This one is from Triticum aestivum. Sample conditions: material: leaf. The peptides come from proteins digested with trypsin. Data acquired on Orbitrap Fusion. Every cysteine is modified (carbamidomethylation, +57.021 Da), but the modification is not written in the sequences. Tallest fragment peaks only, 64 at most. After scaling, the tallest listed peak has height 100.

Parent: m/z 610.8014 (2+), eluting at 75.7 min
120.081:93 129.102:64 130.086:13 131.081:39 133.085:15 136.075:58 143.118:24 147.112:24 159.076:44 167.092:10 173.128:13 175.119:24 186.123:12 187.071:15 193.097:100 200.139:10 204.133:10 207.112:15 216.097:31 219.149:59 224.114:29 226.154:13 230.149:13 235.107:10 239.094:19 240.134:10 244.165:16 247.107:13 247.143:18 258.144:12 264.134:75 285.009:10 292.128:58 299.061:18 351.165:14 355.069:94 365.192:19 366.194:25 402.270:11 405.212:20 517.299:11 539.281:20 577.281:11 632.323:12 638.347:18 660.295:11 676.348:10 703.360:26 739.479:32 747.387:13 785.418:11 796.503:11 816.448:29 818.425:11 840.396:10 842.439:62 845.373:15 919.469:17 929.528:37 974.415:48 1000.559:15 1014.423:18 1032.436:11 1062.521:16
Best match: SAGYGFVSFGTK
Conf.: almost certain, 99%
Molecular formula: C57H81N13O17 | Theoretical neutral mass: 1219.5873 Da | Precursor mass error: +0.7 ppm | Matched intensity: 34% | Bond coverage: 7 of 11 | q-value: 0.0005 | Neutral mass: 1219.588 Da
Assigned peaks:
y1	147.112
y5	539.281
y6	638.347
y7	785.418
y8	842.439
y10	1062.521
b2	159.076
b3	216.097
y1-H2O	129.102
y1-NH3	130.086
y2-H2O	230.149
a2	131.081
int(AGY)	292.128
imm F	120.081
imm Y	136.075